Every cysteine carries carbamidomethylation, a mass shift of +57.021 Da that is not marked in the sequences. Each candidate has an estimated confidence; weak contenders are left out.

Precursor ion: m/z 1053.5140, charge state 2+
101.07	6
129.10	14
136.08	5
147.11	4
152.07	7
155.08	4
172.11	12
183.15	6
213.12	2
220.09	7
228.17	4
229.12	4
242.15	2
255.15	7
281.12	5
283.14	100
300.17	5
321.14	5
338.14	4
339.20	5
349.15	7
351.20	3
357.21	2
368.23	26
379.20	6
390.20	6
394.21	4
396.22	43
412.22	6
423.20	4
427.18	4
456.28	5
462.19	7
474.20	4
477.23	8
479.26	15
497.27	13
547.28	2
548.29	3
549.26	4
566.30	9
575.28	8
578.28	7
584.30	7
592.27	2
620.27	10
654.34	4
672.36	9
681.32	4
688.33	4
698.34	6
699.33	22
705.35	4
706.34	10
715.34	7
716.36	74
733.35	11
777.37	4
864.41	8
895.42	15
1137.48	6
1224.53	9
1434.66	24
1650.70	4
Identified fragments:
y16+	1434.66
y1-H2O+	129.10
y8+	706.34
b6+	672.36
y14+	1224.53
y10+	864.41
y5+	477.23
y6+	578.28
y13+	1137.48
y4+	390.20
b4+	456.28
b3-H2O+	339.20
y8-H2O+	688.33
y9+	777.37
y1+	147.11
b6-H2O+	654.34
b2+	228.17
b11-H2O++	548.29
b3+	357.21
Peptide candidates:
1) KVEVSEPLSGSESAGATSGGEK - very strong, 99%
Mods: none
Molecular formula: C86H144N24O37
Monoisotopic mass: 2105.0124 Da
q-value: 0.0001
Protein's organism: Neurospora crassa
Precursor neutral mass: 2105.013 Da
Residues whose order the peaks leave open: K1-V2, S5-E6, P7-L8, G10-E12, G15-A16, G19-E21

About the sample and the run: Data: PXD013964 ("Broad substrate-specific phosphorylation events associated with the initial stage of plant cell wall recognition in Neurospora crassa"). Species: Neurospora crassa. Enzymatic digestion was performed using trypsin. The data come from Q Exactive.